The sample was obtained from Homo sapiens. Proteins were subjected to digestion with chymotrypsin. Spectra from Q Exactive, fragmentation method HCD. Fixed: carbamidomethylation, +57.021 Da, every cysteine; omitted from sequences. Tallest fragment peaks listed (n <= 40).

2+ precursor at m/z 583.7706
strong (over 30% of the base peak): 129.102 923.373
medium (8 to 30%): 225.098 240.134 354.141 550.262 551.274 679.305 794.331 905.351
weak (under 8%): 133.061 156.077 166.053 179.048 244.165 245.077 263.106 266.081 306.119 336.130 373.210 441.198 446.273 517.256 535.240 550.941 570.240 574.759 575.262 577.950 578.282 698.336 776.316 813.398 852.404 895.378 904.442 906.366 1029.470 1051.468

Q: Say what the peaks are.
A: y(2) = 244.17, y(3) = 373.21, y(7) = 813.40, y(9) = 1029.47, b(2) = 225.10, b(3) = 354.14, b(5) = 550.26, b(6) = 679.31, b(7) = 794.33, b(8) = 923.37, b(9) = 1051.47, y(6)-H2O = 698.34, b(3)-H2O = 336.13, b(7)-H2O = 776.32, a(8) = 895.38, parent-H2O 2+ = 574.76, internal ED = 245.08, internal PVED = 441.20, internal PVEDE = 570.24, parent-H2O 2+ iso1 = 575.26

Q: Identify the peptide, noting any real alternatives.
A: HSEPVEDEKP (prob. 0.99)

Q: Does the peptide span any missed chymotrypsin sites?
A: None were missed.

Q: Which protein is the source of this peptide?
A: Probable ATP-dependent RNA helicase DDX6 (DDX6, P26196), residues 474 to 483.